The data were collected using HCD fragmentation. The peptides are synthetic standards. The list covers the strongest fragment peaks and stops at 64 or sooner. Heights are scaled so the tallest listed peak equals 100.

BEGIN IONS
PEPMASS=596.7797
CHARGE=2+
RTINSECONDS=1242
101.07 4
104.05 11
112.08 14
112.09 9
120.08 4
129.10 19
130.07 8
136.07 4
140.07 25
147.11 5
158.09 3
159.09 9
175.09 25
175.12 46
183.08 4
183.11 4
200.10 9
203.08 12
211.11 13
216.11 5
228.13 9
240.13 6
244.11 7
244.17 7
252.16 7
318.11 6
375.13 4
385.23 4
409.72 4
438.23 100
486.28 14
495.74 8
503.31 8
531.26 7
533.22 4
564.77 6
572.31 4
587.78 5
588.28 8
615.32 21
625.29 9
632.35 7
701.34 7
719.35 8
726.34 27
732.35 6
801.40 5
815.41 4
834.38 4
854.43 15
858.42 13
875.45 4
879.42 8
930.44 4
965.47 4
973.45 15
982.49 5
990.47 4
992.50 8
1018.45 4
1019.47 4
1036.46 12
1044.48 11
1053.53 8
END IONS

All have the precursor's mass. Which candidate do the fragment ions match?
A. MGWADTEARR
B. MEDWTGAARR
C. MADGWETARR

MADGWETARR, candidate C.

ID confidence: secure
Fragment ions: y1 (175.12); y4 (503.31); y5 (632.35); y6++ (409.72); y7 (875.45); y7++ (438.23); y8 (990.47); y8++ (495.74); y9++ (531.26); b2 (203.08); b3 (318.11); b4 (375.13); b9 (1018.45); y1-NH3 (158.09); y3-NH3 (385.23); y4-NH3 (486.28); y5-NH3 (615.32); y6-NH3 (801.40); y7-NH3 (858.42); y8-NH3 (973.45); y9-NH3 (1044.48); a2 (175.09); precursor-H2O++ (587.78); GW-CO internal (216.11); GW internal (244.11); immonium M (104.05); immonium R-NH3 (112.09); immonium W (159.09)